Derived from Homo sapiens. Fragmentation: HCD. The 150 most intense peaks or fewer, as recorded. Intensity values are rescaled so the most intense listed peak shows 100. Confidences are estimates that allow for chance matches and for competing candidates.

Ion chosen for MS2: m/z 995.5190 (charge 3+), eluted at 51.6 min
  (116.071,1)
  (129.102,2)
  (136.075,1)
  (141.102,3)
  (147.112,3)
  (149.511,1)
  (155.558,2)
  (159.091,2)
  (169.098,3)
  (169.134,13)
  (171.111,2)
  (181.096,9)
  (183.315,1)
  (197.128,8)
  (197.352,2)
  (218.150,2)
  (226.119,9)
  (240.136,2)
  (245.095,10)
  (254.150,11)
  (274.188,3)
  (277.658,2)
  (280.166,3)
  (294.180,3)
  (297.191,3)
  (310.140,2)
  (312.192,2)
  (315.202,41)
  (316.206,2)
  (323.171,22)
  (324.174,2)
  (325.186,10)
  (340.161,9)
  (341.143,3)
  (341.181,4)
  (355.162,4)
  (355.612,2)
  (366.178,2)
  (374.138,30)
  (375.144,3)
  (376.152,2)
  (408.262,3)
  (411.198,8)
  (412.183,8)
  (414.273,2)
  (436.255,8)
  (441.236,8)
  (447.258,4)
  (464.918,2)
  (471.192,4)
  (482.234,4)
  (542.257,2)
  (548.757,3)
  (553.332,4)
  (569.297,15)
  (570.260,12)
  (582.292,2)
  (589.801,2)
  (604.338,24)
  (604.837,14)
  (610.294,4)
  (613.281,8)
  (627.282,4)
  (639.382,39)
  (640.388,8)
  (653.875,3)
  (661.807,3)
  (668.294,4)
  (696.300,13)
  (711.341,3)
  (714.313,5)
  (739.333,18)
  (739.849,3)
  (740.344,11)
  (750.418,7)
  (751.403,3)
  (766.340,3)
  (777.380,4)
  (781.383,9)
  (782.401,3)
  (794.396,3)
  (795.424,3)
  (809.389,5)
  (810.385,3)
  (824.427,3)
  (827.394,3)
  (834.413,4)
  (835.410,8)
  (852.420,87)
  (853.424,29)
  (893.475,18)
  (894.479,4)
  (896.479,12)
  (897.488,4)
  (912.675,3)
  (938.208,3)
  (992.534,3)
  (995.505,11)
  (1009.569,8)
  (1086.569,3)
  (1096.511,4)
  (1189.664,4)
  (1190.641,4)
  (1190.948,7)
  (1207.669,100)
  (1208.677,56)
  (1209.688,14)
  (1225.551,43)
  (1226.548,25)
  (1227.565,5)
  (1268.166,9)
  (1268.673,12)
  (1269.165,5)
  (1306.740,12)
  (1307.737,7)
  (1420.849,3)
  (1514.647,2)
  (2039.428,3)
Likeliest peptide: APGGQAGAELPM[+15.9949]EPVGSLVPTLEQPQVPAK (very strong)
Formula: C131H214N34O43S | Calculated mass: 2983.5325 Da | Mass error: +0.9 ppm | Bonds covered: 18 of 29 | Protein match: Killer cell lectin-like receptor subfamily G member 2 (KLRG2, A4D1S0) | Location: 8-37 | Order not shown by the fragments: A1-P2, G4-Q5, G7-A8, P11-M12, P14-L18, P20-T21, E23-Q24, P25-Q26
Peak assignments: 147.11 y1, 218.15 y2, 315.20 y3, 414.27 y4, 639.38 y6, 896.48 y8, 1009.57 y9, 1207.67 y11, 604.34 y11^2, 1306.74 y12, 653.88 y12^2, 169.10 b2, 226.12 b3, 411.20 b5, 482.23 b6, 610.29 b8, 739.33 b9, 852.42 b10, 1096.51 b12, 1225.55 b13, 129.10 y1-H2O, 297.19 y3-H2O, 750.42 y7-NH3, 992.53 y9-NH3, 1189.66 y11-H2O, 1190.64 y11-NH3, 834.41 b10-H2O, 141.10 a2, 711.34 a9, 824.43 a10, 169.13 PV-CO internal, 197.13 PV internal, 245.10 PM[+15.9949] internal, 254.15 PVG internal, 294.18 PTL-H2O internal, 312.19 PTL internal, 325.19 PQV internal, 340.16 PGGQ internal, 341.18 PVGS internal, 355.16 EQP internal, 374.14 PM[+15.9949]E internal, 441.24 PTLE internal, 471.19 PM[+15.9949]EP internal, 553.33 PVGSLV internal, 569.30 PTLEQ internal, 570.26 PM[+15.9949]EPV internal, 627.28 PM[+15.9949]EPVG internal, 316.21 y3 iso1, 375.14 PM[+15.9949]E internal iso1, 604.84 y11^2 iso1, 640.39 y6 iso1, 853.42 b10 iso1, 897.49 y8 iso1, 1208.68 y11 iso1, 1209.69 y11 iso2, 1226.55 b13 iso1, 1307.74 y12 iso1